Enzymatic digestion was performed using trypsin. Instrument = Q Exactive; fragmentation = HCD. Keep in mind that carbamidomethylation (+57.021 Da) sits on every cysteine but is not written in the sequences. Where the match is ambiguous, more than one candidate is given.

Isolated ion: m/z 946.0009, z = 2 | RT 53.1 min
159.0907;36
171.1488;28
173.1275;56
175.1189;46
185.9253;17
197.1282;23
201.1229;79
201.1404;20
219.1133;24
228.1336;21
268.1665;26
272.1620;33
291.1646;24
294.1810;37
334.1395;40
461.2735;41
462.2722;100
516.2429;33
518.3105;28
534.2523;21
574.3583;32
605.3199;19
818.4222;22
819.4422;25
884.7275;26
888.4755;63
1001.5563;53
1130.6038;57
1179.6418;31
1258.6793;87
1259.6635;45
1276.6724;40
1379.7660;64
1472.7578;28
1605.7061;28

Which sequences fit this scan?
SLAFDVQELADQLGLGSK
Chance of being right: 90%

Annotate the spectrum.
{"173.1275": "a2", "201.1229": "b2", "219.1133": "internal-AF", "228.1336": "internal-VQ", "272.1620": "b3", "291.1646": "y3", "334.1395": "internal-AFD", "461.2735": "y5", "516.2429": "b5-H2O", "534.2523": "b5", "574.3583": "y6", "888.4755": "y9", "1001.5563": "y10", "1130.6038": "y11", "1258.6793": "y12", "1472.7578": "y14"}

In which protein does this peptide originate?
Uncharacterized protein LOC104219833 isoform X1 (LOC104219833, A0A1U7W2M7, Nicotiana sylvestris), residues 150 to 167; it is shared, with other genes numbering 4.

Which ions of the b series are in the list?
b2, b3 and b5.

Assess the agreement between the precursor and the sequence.
Theoretical m/z 945.9940; mass error +7.3 ppm.

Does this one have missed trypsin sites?
None.